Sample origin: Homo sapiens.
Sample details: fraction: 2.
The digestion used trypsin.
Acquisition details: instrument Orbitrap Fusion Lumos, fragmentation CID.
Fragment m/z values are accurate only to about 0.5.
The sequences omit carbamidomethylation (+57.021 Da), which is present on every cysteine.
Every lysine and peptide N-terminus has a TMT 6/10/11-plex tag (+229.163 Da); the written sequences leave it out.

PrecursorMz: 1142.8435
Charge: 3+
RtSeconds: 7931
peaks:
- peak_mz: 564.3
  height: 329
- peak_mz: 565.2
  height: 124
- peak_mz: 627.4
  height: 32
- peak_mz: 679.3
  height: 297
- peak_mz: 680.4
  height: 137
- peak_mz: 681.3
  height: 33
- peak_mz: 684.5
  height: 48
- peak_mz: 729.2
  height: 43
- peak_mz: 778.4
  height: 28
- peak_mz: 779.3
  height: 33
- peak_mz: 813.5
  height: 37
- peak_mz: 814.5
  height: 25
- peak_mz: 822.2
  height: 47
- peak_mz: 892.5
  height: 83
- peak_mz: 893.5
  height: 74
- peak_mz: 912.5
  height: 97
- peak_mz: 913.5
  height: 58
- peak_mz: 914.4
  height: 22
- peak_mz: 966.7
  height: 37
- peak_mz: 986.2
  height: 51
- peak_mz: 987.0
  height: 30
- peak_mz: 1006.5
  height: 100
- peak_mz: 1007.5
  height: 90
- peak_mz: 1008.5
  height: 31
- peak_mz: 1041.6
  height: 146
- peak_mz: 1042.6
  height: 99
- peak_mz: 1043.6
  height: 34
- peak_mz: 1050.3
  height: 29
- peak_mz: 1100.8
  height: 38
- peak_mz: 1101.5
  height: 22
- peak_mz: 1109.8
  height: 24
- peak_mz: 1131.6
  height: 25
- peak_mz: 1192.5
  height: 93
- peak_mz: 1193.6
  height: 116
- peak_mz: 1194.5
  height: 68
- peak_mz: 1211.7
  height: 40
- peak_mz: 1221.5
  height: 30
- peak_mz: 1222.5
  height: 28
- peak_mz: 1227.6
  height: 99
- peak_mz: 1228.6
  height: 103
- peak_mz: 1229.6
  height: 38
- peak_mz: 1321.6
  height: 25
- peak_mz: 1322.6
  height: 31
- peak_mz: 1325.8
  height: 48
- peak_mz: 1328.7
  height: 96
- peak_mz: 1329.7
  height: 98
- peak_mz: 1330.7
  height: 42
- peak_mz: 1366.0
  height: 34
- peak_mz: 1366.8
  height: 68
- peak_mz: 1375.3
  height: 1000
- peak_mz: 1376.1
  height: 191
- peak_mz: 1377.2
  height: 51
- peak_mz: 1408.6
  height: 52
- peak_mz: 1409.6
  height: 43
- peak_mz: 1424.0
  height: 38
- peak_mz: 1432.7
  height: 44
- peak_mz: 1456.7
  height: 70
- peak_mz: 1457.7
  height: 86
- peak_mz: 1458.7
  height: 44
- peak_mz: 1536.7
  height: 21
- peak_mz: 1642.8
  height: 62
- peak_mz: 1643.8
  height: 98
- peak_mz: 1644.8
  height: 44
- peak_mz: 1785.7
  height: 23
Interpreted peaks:
- y_4, 564.3
- y_5, 679.3
- y_6, 778.4
- y_7, 892.5
- y_8, 1006.5
- y_9, 1192.5
- y_10, 1321.6
- y_11, 1408.6
- y_20 2+, 1193.6
- b_3, 627.4
- b_5, 813.5
- b_6, 912.5
- b_7, 1041.6
- b_8, 1227.6
- b_9, 1328.7
- b_11, 1456.7
- b_12, 1642.8
- b_15 2+, 966.7
- y_4 isotope, 565.2
- y_5 isotope, 680.4
- b_5 isotope, 814.5
- b_6 isotope, 913.5
- b_7 isotope, 1042.6
- b_9 isotope, 1329.7
- y_11 isotope, 1409.6
Proposed peptide: NPWGEVEWTGAWSDSSSEWNNVDPYER (prob. 99%)
Modifications: only the fixed ones
Calculated monoisotopic mass: 3425.5064 Da
Matched intensity: 46%
Backbone bonds with an ion: 17 of 26
Protein: Calpain-1 catalytic subunit (CAPN1, P07384)
Position in protein: 296-322
Precursor neutral mass: 3425.509 Da
Order not fixed by the main ion series: N1-W3, G4-E5, G10-A11, S13-S15, P24-R27